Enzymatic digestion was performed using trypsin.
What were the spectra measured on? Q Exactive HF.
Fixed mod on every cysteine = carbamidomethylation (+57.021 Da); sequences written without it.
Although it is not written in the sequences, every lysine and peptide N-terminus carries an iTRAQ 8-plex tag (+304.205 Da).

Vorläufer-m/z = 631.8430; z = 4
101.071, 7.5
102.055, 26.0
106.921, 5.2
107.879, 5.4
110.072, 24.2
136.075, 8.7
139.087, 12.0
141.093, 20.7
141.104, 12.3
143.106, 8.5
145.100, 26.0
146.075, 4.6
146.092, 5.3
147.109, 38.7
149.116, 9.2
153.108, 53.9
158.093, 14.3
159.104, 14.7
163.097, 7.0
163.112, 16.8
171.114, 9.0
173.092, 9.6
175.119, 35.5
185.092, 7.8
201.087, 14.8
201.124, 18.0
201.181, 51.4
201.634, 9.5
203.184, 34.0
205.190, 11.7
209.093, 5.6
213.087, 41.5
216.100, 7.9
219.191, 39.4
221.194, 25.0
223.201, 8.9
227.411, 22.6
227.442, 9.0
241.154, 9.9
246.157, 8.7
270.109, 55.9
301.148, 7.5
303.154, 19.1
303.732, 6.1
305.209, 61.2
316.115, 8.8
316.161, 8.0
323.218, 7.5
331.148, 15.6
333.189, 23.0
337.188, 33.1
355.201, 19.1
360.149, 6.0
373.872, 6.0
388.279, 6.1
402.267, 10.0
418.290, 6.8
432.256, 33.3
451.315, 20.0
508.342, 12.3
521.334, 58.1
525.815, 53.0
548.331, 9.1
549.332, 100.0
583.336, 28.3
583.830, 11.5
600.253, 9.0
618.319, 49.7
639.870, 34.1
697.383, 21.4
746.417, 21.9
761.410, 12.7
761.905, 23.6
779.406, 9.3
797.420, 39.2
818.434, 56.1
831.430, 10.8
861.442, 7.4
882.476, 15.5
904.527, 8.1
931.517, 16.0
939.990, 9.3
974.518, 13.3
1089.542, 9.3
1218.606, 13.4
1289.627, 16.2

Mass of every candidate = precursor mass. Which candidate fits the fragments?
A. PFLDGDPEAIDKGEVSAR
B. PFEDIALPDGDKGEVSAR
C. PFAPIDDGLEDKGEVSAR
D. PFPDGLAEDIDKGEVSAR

Option D: PFPDGLAEDIDKGEVSAR.

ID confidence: secure, 99%
Fragment assignments:
- Imm-E, 102.055
- y1-NH3, 158.093
- y1, 175.119
- y2, 246.157
- int. PDG, 270.109
- y6-NH3++, 301.148
- int. AED, 316.115
- y3-NH3, 316.161
- y3, 333.189
- b1, 402.267
- y4, 432.256
- a2, 521.334
- y7++, 525.815
- b2, 549.332
- y8++, 583.336
- y6, 618.319
- y9++, 639.870
- y10++, 697.383
- b4, 761.410
- y11++, 761.905
- y12++, 797.420
- b5, 818.434
- y14++, 882.476
- b6, 931.517
- y15++, 939.990